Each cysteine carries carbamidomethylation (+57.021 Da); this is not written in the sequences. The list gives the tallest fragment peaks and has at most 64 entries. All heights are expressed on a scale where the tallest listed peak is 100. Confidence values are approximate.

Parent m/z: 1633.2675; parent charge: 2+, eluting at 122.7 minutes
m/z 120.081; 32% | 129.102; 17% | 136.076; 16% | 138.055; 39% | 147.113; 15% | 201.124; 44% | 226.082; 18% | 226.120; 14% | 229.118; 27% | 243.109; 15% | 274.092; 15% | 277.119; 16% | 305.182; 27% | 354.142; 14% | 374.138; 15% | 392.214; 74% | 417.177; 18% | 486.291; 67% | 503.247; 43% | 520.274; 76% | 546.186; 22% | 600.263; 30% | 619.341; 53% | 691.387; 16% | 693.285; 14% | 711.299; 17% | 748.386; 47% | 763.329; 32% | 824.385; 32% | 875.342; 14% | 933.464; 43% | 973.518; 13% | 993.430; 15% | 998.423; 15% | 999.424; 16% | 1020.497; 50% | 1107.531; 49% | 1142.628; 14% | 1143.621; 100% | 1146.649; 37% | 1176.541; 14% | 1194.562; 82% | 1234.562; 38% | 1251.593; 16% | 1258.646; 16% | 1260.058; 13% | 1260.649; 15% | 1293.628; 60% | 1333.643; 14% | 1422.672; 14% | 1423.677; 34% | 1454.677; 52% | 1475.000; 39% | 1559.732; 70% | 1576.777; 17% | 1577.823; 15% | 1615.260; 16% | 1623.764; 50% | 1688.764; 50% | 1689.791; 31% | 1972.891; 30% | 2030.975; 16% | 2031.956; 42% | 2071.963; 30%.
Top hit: DIENQYETQITQIEHEVSSSGQEVQSSAK as its M+1 isotope (0.65); else DIENQYETQITQ(deam)IEHEVSSSGQEVQSSAK (0.25)
Protein's organism: Homo sapiens
Assignments for the leading candidate: 129.102 (y1-H2O); 136.076 (Imm-Y); 147.113 (y1); 201.124 (a2); 229.118 (b2); 243.109 (internal-NQ); 305.182 (y3); 392.214 (y4); 503.247 (y5-NH3); 520.274 (y5); 600.263 (b5); 619.341 (y6); 748.386 (y7); 763.329 (b6); 875.342 (b7-NH3); 933.464 (y9); 1020.497 (y10); 1107.531 (y11); 1176.541 (y12-H2O); 1194.562 (y12); 1234.562 (b10); 1251.593 (y23++); 1293.628 (y13); 1422.672 (y14); 1423.677 (y14 M+1); 1559.732 (y15); 1623.764 (prec-H2O++); 1688.764 (y16); 2030.975 (y19)

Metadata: The material is from Homo sapiens. Conditions of this sample: strain: SH-SY5Y; material: cells; genotype: tetracycline-inducible TrkA expression, induced; treatment: NGF, unstimulated control (SILAC mix); method: Q Exactive, triple SILAC labelling; extract: whole proteome, fractionated; silac time points: 0, 24, 48 h; fraction: F8. Digestion protease: trypsin. Ions fragmented via HCD.